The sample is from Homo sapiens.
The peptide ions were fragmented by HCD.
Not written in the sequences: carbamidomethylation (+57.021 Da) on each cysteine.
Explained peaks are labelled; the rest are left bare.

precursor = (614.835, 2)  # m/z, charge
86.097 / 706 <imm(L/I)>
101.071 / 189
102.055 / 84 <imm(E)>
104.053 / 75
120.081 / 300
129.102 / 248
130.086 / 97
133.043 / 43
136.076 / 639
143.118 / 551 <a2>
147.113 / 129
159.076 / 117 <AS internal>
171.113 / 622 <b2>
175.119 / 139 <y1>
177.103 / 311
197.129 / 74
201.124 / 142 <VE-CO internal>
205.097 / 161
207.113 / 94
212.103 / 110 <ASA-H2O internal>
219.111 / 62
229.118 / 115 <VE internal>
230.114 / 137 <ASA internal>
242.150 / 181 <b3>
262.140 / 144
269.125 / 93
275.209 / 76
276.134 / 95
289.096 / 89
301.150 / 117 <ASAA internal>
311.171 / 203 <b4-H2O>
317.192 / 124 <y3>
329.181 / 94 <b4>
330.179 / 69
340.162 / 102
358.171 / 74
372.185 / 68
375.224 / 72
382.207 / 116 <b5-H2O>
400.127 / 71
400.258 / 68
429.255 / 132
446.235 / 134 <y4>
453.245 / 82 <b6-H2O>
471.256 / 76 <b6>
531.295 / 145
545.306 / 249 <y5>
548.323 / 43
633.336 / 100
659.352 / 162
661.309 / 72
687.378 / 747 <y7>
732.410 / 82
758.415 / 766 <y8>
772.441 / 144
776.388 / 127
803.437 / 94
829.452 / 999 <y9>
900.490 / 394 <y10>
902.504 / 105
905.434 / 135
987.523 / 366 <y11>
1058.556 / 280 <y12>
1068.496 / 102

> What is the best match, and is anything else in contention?
#1 GIASAAAAAVEAAR | 0.99